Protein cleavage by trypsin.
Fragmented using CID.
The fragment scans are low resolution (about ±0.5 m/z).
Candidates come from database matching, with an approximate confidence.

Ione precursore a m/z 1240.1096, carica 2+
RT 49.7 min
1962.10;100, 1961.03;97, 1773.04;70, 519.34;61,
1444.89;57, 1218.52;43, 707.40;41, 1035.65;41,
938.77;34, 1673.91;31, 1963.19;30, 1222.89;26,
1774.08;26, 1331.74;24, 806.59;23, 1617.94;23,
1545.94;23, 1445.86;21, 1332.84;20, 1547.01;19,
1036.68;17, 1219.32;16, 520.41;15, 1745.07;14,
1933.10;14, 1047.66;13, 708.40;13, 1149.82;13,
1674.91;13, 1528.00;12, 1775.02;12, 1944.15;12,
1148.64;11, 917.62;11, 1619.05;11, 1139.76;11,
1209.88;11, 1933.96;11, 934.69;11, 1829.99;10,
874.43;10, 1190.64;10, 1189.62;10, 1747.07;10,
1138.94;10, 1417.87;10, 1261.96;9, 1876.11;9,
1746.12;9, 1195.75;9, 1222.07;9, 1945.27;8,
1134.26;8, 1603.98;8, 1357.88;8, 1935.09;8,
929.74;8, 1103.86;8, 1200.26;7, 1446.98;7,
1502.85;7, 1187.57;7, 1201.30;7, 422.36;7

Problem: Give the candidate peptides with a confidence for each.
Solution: TTANTDEEARELLTQVGMPFQK, probability 0.99

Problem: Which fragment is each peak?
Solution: 422.36 (y3) | 519.34 (y4) | 520.41 (y4 M+1) | 707.40 (y6) | 708.40 (y6 M+1) | 806.59 (y7) | 874.43 (y15^2+) | 917.62 (y8-NH3) | 929.74 (y16-H2O^2+) | 934.69 (y8) | 938.77 (y16^2+) | 1035.65 (y9) | 1036.68 (y9 M+1) | 1103.86 (y19^2+) | 1148.64 (y10) | 1189.62 (y21^2+) | 1190.64 (a11) | 1218.52 (b11) | 1261.96 (y11) | 1331.74 (b12) | 1332.84 (b12 M+1) | 1444.89 (b13) | 1445.86 (b13 M+1) | 1545.94 (b14) | 1617.94 (y14) | 1619.05 (y14 M+1) | 1673.91 (b15) | 1674.91 (b15 M+1) | 1773.04 (b16) | 1774.08 (b16 M+1) | 1829.99 (b17) | 1876.11 (y16) | 1933.10 (a18) | 1944.15 (b18-NH3) | 1945.27 (b18-NH3 M+1) | 1961.03 (b18) | 1962.10 (b18 M+1)

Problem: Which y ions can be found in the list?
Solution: y3, y4, y6, y7, y8, y9, y10, y11, y14, y15, y16, y19 and y21.

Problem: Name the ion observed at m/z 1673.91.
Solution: Ion: b15. m/z: 1673.91. Corresponds to the first 15 residues (TTANTDEEARELLTQ), charge 1+.